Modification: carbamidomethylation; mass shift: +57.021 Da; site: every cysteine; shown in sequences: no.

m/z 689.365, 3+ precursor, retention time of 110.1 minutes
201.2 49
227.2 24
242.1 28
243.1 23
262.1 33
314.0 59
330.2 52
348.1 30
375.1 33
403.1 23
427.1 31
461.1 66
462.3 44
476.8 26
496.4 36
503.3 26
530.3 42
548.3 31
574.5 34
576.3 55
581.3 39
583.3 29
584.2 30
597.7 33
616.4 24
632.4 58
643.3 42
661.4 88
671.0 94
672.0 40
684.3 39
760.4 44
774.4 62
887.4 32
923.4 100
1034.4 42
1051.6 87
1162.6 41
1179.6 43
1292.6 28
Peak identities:
262.1,y2+ +DK
503.3,y4+ +QL
632.4,y5+ +E
760.4,y6+ +Q
923.4,y7+ +Y
462.3,y7++
1051.6,y8+ +Q
1179.6,y9+ +Q
1292.6,y10+ +I
201.2,b2+ +LS
348.1,b3+ +F
661.4,b6+ +IEA
774.4,b7+ +L
330.2,b3-H2O+
643.3,b6-H2O+
Proposed peptide: LSFIEALIQQYQEQLDK
Est. probability: 99%
Modified residues: none
Intensity explained: 45%
Cleavages seen: 11 of 16
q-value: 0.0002
Protein: E3 ubiquitin-protein ligase TRIM63 (TRIM63, Q969Q1)
Organism: Homo sapiens
Neutral mass: 2065.073 Da
Stretches of unproven order: L1-S2, I4-A6, Q14-L15, D16-K17

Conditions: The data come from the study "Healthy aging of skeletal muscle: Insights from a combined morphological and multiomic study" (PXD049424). Organism: Homo sapiens. Cryosections lysed in SDS buffer with sonication, reduced (TCEP), alkylated (IAA), S-Trap trypsin digestion; nano-LC C18 120 min gradient, DIA acquisition on Orbitrap with iRT standards; MaxQuant library-based LFQ. Recorded for this sample: material: skeletal muscle biopsy; clinical group: healthy (no neuromuscular disorder); extract: whole tissue protein lysate, tryptic digest. The digestion used trypsin. Fragmentation by HCD; spectra measured on Orbitrap Fusion Lumos. The fragment scans are low resolution (about ±0.5 m/z).